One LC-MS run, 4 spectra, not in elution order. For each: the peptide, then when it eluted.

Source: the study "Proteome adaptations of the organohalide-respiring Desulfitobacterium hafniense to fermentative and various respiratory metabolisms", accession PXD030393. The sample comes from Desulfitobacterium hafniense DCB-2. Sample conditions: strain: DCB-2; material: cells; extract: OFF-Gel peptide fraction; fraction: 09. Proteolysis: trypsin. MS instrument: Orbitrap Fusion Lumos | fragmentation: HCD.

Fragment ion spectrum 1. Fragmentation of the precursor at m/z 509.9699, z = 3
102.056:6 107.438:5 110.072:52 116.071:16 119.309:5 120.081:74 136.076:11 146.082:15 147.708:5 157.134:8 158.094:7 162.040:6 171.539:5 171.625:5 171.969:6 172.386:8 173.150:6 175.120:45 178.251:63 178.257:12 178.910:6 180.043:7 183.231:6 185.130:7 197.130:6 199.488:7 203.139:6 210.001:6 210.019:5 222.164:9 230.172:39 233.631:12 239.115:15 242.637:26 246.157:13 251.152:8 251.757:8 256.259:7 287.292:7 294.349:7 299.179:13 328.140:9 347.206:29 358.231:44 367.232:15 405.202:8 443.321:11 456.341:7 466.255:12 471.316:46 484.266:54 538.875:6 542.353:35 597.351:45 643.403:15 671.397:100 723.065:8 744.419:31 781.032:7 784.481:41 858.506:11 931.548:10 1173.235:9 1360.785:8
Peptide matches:
1) [+229.1629]-QIAELFLHTAR: secure
Ion assignments: {"y1+": 175.120, "y2+": 246.157, "y3+": 347.206, "y4+": 484.266, "y4++": 242.637, "y5+": 597.351, "y5++": 299.179, "y6+": 744.419, "b1+": 358.231, "b2+": 471.316, "b3+": 542.353, "b4+": 671.397, "b5+": 784.481, "b6+": 931.548, "y1-NH3+": 158.094, "y4-H2O+": 466.255, "y4-H2O++": 233.631, "a2+": 443.321, "a4+": 643.403, "int(IA-CO)": 157.134, "int(IA)": 185.130, "int(HT)": 239.115, "int(LH)": 251.152, "immonium E": 102.056, "immonium H": 110.072, "immonium F": 120.081, "intact tag": 230.172}
tR = 96.1 min

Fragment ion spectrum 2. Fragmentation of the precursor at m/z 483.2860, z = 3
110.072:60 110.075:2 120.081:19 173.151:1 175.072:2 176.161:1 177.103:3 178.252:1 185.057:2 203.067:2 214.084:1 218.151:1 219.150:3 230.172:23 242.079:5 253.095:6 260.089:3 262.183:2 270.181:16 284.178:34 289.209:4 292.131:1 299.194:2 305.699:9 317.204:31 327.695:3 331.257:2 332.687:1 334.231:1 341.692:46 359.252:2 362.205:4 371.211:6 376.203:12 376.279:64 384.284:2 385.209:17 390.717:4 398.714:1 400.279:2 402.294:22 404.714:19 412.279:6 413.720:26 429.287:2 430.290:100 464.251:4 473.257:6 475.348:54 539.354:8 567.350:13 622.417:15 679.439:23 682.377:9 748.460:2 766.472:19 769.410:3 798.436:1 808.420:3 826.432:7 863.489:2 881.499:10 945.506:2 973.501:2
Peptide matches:
1) [+229.1629]-SLHDSGFVK[+229.1629]: secure
Ion assignments: {"y1+": 376.279, "y2+": 475.348, "y3+": 622.417, "y4+": 679.439, "y5+": 766.472, "y6+": 881.499, "b1+": 317.204, "b2+": 430.290, "b3+": 567.350, "b3++": 284.178, "b4+": 682.377, "b4++": 341.692, "b5+": 769.410, "b5++": 385.209, "b6+": 826.432, "b6++": 413.720, "b7+": 973.501, "y1-NH3+": 359.252, "y5-H2O+": 748.460, "y6-H2O+": 863.489, "b2-H2O+": 412.279, "b4-H2O++": 332.687, "b5-H2O++": 376.203, "b6-H2O+": 808.420, "b6-H2O++": 404.714, "a1+": 289.209, "a2+": 402.294, "a3+": 539.354, "a6+": 798.436, "a7+": 945.506, "int(DS-CO)": 175.072, "int(DS-H2O)": 185.057, "int(DS)": 203.067, "int(DSG-H2O)": 242.079, "int(HD)": 253.095, "int(DSG)": 260.089, "int(SGF)": 292.131, "immonium H": 110.072, "immonium F": 120.081, "intact tag": 230.172}
tR = 68.5 min

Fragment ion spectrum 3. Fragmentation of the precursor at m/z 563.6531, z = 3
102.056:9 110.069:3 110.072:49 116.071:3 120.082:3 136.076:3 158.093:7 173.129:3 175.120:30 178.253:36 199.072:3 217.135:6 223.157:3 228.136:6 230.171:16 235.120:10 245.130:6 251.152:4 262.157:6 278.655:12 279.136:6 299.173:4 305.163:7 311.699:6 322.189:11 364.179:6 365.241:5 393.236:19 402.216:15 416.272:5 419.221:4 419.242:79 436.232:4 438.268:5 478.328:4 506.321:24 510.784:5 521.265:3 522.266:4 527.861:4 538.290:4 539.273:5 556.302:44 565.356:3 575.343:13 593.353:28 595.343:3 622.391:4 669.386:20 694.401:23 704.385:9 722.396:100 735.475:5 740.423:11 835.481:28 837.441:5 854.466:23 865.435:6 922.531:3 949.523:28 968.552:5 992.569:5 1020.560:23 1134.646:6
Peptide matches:
1) [+229.1629]-YLSEINALHPFR: secure
Ion assignments: {"y1+": 175.120, "y2+": 322.189, "y3+": 419.242, "y4+": 556.302, "y4++": 278.655, "y5+": 669.386, "y6+": 740.423, "y7+": 854.466, "b1+": 393.236, "b2+": 506.321, "b3+": 593.353, "b4+": 722.396, "b5+": 835.481, "b6+": 949.523, "b7+": 1020.560, "y1-NH3+": 158.093, "y2-NH3+": 305.163, "y3-NH3+": 402.216, "y4-H2O+": 538.290, "y4-NH3+": 539.273, "y7-NH3+": 837.441, "y7-NH3++": 419.221, "b3-H2O+": 575.343, "b4-H2O+": 704.385, "a1+": 365.241, "a2+": 478.328, "a3+": 565.356, "a4+": 694.401, "a7+": 992.569, "int(PF-CO)": 217.135, "int(LH-CO)": 223.157, "int(IN)": 228.136, "int(HP)": 235.120, "int(PF)": 245.130, "int(LH)": 251.152, "int(INA)": 299.173, "int(NALH)": 436.232, "immonium E": 102.056, "immonium H": 110.072, "immonium F": 120.082, "immonium Y": 136.076, "intact tag": 230.171}
tR = 95.5 min

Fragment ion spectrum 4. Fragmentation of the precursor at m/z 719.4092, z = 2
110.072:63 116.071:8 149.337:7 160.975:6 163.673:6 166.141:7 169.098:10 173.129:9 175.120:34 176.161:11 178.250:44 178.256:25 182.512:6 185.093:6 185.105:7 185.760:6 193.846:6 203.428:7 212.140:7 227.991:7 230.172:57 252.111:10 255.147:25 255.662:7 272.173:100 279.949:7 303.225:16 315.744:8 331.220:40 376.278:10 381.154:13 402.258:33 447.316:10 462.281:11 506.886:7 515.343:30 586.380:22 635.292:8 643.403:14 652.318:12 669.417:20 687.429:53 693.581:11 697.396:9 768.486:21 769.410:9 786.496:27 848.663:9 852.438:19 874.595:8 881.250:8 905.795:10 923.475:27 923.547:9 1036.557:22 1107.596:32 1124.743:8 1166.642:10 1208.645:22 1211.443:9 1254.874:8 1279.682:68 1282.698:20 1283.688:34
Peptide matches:
1) [+229.1629]-TALATVHNEPR: secure
Ion assignments: {"y1+": 175.120, "y2+": 272.173, "y5+": 652.318, "y7+": 852.438, "y8+": 923.475, "y9+": 1036.557, "y10+": 1107.596, "b1+": 331.220, "b2+": 402.258, "b3+": 515.343, "b4+": 586.380, "b5+": 687.429, "b6+": 786.496, "b7++": 462.281, "b9+": 1166.642, "y2-NH3+": 255.147, "y5-NH3+": 635.292, "b5-H2O+": 669.417, "b6-H2O+": 768.486, "a1+": 303.225, "int(HN)": 252.111, "int(HNE)": 381.154, "immonium H": 110.072, "intact tag": 230.172}
tR = 54.4 min